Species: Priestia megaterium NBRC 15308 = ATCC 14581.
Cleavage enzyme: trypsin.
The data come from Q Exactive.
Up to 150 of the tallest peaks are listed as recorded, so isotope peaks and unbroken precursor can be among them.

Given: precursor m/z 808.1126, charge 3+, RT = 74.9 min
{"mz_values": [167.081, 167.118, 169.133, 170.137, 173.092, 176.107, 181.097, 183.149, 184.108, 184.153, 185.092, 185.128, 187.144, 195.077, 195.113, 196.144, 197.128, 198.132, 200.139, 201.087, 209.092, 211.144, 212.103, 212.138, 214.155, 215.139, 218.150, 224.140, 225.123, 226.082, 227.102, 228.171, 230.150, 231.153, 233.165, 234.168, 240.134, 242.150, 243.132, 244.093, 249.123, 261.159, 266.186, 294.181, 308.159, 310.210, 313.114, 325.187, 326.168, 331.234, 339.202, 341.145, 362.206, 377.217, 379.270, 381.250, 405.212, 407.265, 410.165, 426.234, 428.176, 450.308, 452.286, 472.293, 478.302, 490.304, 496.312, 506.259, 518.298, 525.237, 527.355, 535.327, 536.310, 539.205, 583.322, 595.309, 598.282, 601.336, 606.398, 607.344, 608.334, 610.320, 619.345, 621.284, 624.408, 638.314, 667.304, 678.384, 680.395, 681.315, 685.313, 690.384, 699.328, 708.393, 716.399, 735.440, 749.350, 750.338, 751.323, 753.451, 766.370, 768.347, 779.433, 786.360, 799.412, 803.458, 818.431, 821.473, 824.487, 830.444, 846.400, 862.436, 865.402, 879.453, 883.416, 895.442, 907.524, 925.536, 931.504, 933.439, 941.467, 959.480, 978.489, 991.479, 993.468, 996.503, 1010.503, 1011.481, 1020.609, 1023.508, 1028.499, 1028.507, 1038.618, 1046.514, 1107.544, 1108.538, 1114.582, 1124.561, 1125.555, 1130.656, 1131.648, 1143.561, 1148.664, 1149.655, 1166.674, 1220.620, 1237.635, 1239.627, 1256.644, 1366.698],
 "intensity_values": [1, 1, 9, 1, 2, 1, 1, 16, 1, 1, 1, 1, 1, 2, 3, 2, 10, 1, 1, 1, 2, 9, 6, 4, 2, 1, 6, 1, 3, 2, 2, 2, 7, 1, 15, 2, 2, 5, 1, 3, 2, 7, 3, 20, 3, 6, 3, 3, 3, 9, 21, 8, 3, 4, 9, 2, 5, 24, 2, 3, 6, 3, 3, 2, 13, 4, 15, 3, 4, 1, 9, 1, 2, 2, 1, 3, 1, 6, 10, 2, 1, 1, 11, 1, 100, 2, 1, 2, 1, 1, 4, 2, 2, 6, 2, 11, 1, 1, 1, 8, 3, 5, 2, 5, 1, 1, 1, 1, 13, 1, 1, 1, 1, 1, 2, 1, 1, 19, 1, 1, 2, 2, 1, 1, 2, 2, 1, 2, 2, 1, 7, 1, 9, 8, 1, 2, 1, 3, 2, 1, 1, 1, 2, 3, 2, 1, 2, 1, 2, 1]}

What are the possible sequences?
LFTKEPNESPIQLTAEPPVIAK, probability 99%

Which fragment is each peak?
167.081 → int SP-H2O
167.118 → int PP-CO
169.133 → int PV-CO
170.137 → int PV-CO M+1
173.092 → int TA
183.149 → int PI-CO
184.108 → int PN-CO
184.153 → int PI-CO M+1
185.092 → int SP
185.128 → int IA
187.144 → int LT-CO
195.113 → int PP
197.128 → int PV
198.132 → int PV M+1
200.139 → y2-H2O
201.087 → int AE
209.092 → int EP-H2O
211.144 → int PI
212.103 → int PN
212.138 → int TK-H2O
214.155 → int IQ-CO
215.139 → int LT
218.150 → y2
226.082 → int NE-H2O
227.102 → int EP
230.150 → int TK
231.153 → int TK M+1
233.165 → a2
234.168 → a2 M+1
242.150 → int IQ
244.093 → int NE
249.123 → int FT
261.159 → b2
294.181 → int PPV
310.210 → int PVI
331.234 → y3
339.202 → int PIQ
341.145 → int EPN
362.206 → b3
377.217 → int FTK
381.250 → int PVIA
407.265 → int PPVI
426.234 → int SPIQ
428.176 → int PNES
452.286 → int PIQL
472.293 → b4-H2O
478.302 → int PPVIA
490.304 → b4
506.259 → int FTKE
527.355 → y5
601.336 → b5-H2O
619.345 → b5
624.408 → y6
638.314 → int PNESPI
680.395 → y13-NH3²⁺
716.399 → b6
735.440 → y7-H2O
753.451 → y7
824.487 → y8
830.444 → b7
907.524 → y9-H2O
925.536 → y9
941.467 → b8-H2O
959.480 → b8
1020.609 → y10-H2O
1028.507 → b9-H2O
1038.618 → y10
1046.514 → b9
1143.561 → b10
1148.664 → y11-H2O
1149.655 → y11-NH3
1166.674 → y11
1239.627 → b11-NH3
1256.644 → b11
1366.698 → b12-H2O